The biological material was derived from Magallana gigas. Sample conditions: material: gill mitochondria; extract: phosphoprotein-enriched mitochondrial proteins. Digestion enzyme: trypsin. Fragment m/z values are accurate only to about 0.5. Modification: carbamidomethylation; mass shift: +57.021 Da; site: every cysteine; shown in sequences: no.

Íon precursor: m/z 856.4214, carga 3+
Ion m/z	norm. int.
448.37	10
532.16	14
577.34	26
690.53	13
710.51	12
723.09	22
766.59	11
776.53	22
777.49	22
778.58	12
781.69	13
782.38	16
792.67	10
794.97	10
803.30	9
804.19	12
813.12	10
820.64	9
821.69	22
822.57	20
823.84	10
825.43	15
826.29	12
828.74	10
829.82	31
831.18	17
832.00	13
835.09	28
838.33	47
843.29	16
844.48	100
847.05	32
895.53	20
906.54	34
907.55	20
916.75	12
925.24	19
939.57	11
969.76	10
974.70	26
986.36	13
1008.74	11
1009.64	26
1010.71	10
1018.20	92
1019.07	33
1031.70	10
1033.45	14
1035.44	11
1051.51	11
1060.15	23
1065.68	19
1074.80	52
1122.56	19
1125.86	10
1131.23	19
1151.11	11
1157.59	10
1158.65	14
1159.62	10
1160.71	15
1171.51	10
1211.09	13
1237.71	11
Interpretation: FGTLLSVQHTSGTDSEESIETVTK at M+1, 90%
PTMs: none; Elemental formula: C109H176N28O43; Calculated monoisotopic mass: 2565.2446 Da; Explained intensity: 37%; Order not fixed by the main ion series: F1-T3, Q8-H9, T10-S11, G12-T13, T21-K24
Peak identities:
y4+	448.37
y5+	577.34
y6+	690.53
b14++	723.09
b15++	766.59
y15++	792.67
b16++	831.18
b17++	895.53
y8+	906.54
y8+ M+1	907.55
y17++	925.24
y18++	974.70
y19++	1018.20
y9+	1035.44
b20++	1060.15
y20++	1074.80
y10+	1122.56
y21++	1131.23
b11+	1171.51
y11+	1237.71